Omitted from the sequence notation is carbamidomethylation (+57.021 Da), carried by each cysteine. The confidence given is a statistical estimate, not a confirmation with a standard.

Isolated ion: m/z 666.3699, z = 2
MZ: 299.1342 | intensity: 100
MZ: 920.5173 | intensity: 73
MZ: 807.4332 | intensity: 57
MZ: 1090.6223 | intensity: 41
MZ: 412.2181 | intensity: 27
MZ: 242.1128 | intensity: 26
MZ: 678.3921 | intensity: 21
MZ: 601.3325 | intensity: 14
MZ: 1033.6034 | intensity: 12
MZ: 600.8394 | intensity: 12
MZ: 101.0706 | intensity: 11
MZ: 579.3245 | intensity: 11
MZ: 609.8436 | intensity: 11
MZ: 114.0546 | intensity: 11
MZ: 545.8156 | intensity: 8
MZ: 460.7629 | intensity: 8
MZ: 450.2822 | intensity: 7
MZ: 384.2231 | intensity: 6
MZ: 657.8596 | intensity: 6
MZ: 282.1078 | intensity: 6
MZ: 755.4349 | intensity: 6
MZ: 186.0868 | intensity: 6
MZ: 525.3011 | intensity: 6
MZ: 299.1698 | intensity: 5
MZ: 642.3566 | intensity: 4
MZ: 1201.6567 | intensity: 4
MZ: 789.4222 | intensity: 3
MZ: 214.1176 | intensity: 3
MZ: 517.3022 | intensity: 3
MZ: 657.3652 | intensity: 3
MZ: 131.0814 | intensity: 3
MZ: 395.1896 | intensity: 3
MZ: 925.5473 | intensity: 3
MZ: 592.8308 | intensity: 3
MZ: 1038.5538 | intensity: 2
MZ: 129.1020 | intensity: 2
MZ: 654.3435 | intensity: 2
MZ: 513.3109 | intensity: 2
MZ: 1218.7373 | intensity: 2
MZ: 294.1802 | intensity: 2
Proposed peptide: [+42.0106]-AQGLIEVERKF
Assignment confidence: 0.99
Not ruled out: n/a
PTMs: acetylation on the N-terminus
Chemical formula: C60H98N16O18
Monoisotopic mass: 1330.7245 Da
Protein match: Thiamine-triphosphatase (THTPA, Q9BU02)
Position in protein: 2-12
Residues the ladder does not order: K10-F11
Ion assignments:
  101.07 immonium Q
  114.05 b1
  186.09 internal QG
  214.12 a2
  242.11 b2
  282.11 b3-NH3
  294.18 y2
  299.13 b3
  299.17 internal QGL
  384.22 a4
  395.19 b4-NH3
  412.22 b4
  450.28 y3
  460.76 y7++
  513.31 internal VERK
  517.30 y8++
  525.30 b5
  545.82 y9++
  579.32 y4
  600.84 y10-H2O++
  601.33 y10-NH3++
  609.84 y10++
  654.34 b6
  657.37 p-H2O++
  657.86 p-NH3++
  678.39 y5
  789.42 y6-H2O
  807.43 y6
  920.52 y7
  1033.60 y8
  1038.55 b9
  1090.62 y9
  1201.66 y10-NH3

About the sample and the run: The material is from Homo sapiens. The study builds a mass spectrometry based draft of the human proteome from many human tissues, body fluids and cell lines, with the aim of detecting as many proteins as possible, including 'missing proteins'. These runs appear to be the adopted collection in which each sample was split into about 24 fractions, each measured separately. Which fragmentation method? HCD.